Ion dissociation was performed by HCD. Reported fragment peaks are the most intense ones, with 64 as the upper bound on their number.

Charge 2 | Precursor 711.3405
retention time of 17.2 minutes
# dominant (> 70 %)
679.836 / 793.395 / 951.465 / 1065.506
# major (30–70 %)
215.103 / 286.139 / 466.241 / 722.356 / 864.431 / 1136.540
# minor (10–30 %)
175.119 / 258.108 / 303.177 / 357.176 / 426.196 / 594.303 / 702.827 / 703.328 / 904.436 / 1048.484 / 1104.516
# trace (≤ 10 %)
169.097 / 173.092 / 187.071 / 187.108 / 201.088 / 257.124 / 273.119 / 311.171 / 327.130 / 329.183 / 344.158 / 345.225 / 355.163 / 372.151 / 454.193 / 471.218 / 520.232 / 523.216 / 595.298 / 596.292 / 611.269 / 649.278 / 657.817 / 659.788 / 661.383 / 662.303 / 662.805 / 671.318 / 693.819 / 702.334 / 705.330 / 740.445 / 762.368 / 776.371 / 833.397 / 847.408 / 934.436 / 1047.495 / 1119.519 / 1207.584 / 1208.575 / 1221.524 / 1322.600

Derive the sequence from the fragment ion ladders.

The neutral mass of the precursor (m/z 711.3405, 2+) is 1420.666 Da.

y ions: C-terminus first, starting mass water plus a proton (19.018):
y1 175.119: +156.101 = R
y2 303.177: +128.058 = Q
y3 466.241: +163.064 = Y
y4 594.303: +128.062 = Q
y5 722.356: +128.053 = Q
y6 793.395: +71.039 = A
y7 864.431: +71.036 = A
y8 951.465: +87.034 = S
y9 1065.506: +114.041 = N
y10 1136.540: +71.034 = A
y11 1207.584: +71.044 = A
y12 1322.600: +115.016 = D
Subtract the last y ion from the whole peptide (MH+): 99.07 = V

The b ladder begins at 1.007 (a proton) and is read from the N-terminus:
b2 215.103: +214.096 = a gap consistent with D + V
b3 286.139: +71.036 = A
b4 357.176: +71.037 = A
b5 471.218: +114.042 = N

Match = VDAANSAAQQYQR, mass (calc.) = 1420.670 Da.

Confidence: 99%
Explained peaks:
175.119  y1
187.071  int(DA)
187.108  a2
215.103  b2
257.124  int(QQ)
258.108  int(DAA)
273.119  int(ANS)
286.139  b3
303.177  y2
329.183  a4
344.158  int(AANS)
357.176  b4
372.151  int(DAAN)
454.193  b5-NH3
466.241  y3
471.218  b5
594.303  y4
702.334  p-H2O^2+
702.827  p-NH3^2+
703.328  p-NH3^2+ M+1
705.330  y5-NH3
722.356  y5
776.371  y6-NH3
793.395  y6
847.408  y7-NH3
864.431  y7
934.436  y8-NH3
951.465  y8
1047.495  y9-H2O
1048.484  y9-NH3
1065.506  y9
1136.540  y10
1207.584  y11
1322.600  y12